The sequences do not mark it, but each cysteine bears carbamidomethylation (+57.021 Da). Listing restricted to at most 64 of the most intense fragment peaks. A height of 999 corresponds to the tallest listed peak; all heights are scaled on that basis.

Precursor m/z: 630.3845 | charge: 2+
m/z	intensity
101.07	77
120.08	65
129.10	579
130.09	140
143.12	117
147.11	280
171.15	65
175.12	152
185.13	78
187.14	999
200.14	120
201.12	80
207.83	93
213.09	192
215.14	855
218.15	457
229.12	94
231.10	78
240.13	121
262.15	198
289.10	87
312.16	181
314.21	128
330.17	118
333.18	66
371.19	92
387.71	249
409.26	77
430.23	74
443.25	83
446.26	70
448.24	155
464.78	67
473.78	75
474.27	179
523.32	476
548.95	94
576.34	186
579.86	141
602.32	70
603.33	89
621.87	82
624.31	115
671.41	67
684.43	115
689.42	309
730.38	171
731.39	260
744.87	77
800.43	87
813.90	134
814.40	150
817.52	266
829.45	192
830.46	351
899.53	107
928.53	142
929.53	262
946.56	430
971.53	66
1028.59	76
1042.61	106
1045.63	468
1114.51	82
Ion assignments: 147.11 = y1 | 218.15 = y2 | 448.24 = y4 | 576.34 = y5 | 689.42 = y6 | 817.52 = y7 | 409.26 = y7²⁺ | 946.56 = y8 | 473.78 = y8²⁺ | 1045.63 = y9 | 523.32 = y9²⁺ | 579.86 = y10²⁺ | 215.14 = b2 | 314.21 = b3 | 443.25 = b4 | 684.43 = b6 | 1042.61 = b9 | 129.10 = y1-H2O | 130.09 = y1-NH3 | 200.14 = y2-H2O | 201.12 = y2-NH3 | 330.17 = y3-NH3 | 430.23 = y4-H2O | 671.41 = y6-H2O | 929.53 = y8-NH3 | 464.78 = y8-H2O²⁺ | 187.14 = a2 | 621.87 = prec-NH3²⁺ | 213.09 = internal TE-H2O | 229.12 = internal VE | 231.10 = internal TE
Match: TLVEKLKTEAK [99%]
Elemental formula: C56H102N14O18 | Precursor mass error: +3.8 ppm | Share of listed intensity explained: 65% | Precursor neutral mass: 1258.754 Da

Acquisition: The sample material stems from Burkholderia sp. H5.7(2011). Experimental condition: strain: SRS-46; genome: SAMN08567954; material: cells; treatment: untreated (no uranium); dose: 0 µM uranium; time: 1 day; medium: 4 M medium with 0.04% yeast extract. Cleavage enzyme: trypsin. Note that the instrument was Q Exactive.